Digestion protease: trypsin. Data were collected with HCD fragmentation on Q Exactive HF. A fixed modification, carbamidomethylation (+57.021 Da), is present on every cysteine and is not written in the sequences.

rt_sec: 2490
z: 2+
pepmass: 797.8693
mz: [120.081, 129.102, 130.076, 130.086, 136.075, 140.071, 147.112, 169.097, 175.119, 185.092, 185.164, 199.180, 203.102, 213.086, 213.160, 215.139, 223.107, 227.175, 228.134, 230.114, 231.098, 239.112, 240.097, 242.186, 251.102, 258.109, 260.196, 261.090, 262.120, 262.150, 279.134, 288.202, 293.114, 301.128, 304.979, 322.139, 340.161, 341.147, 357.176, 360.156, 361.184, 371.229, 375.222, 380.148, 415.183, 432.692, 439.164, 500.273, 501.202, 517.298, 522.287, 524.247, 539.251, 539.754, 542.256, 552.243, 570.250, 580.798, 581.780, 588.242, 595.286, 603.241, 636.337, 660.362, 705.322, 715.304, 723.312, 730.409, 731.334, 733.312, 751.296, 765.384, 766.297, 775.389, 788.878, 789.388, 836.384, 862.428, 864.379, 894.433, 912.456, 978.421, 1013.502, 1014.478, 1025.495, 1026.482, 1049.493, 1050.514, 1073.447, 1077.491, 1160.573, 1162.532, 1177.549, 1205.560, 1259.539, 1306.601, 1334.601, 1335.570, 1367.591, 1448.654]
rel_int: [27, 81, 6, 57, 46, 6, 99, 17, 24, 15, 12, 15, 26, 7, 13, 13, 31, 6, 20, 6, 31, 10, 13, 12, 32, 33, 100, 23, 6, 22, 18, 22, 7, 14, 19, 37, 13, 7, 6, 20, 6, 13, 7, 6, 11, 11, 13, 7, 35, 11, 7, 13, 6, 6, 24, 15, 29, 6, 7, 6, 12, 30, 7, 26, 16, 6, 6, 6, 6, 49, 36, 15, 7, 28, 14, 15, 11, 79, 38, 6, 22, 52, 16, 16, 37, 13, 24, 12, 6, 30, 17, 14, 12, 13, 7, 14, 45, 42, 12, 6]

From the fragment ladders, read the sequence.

The neutral mass of the precursor (m/z 797.8693, 2+) is 1593.724 Da.

y series, C-terminal end first, starting from the mass of water plus a proton (19.018):
y1 147.112: +128.094 = K
y2 260.196: +113.084 = L/I
y3 375.222: +115.026 = D
y4 522.287: +147.065 = F
y5 636.337: +114.050 = N
y6 765.384: +129.047 = E
y7 862.428: +97.044 = P
y8 1025.495: +163.067 = Y
From: last y ion; to: whole peptide (MH+); difference: 569.24 = a stretch that the mass alone does not identify

For the b series, read from the N-terminus and start from a proton (1.007):
b2 231.098: +230.091 = perhaps E + T, or M + V (order unknown)
b ion 570.250: +339.152 = a stretch that the mass alone does not identify
b ion 733.312: +163.062 = Y
b ion 1073.447: +340.135 = a stretch that the mass alone does not identify

That gives <230.091><339.152>YPENFDLK; these steps do not settle the rest. Mass does not tell L from I, so L stands for either.

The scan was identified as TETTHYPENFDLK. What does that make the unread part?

230.091: TE, 230.090 by calculation
339.152: TTH, 339.154 by calculation
Its calculated mass is 1593.731 Da, and the precursor gives 1593.724.

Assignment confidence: very high
Peak labels:
| m/z | ion |
|---|---|
| 120.081 | imm. F |
| 129.102 | y1-H2O |
| 130.086 | y1-NH3 |
| 136.075 | imm. Y |
| 147.112 | y1 |
| 203.102 | a2 |
| 213.086 | b2-H2O |
| 231.098 | b2 |
| 242.186 | y2-H2O |
| 260.196 | y2 |
| 340.161 | internal TTH |
| 341.147 | internal PEN |
| 375.222 | y3 |
| 415.183 | b4-H2O |
| 522.287 | y4 |
| 542.256 | a5 |
| 552.243 | b5-H2O |
| 570.250 | b5 |
| 581.780 | y9^2 |
| 603.241 | internal PENFD |
| 636.337 | y5 |
| 705.322 | a6 |
| 715.304 | b6-H2O |
| 733.312 | b6 |
| 765.384 | y6 |
| 788.878 | precursor-H2O^2 |
| 862.428 | y7 |
| 1025.495 | y8 |
| 1073.447 | b9 |
| 1162.532 | y9 |
| 1335.570 | b11 |
| 1448.654 | b12 |
Probable co-eluting peptide: RDNDSYINVQEIK, charge 2, m/z 797.39; its peaks: b4 501.202, y4 517.298, y6 730.409, b6 751.296, b7 864.379, b8 978.421, b9 1077.491, b10 1205.560, b11 1334.601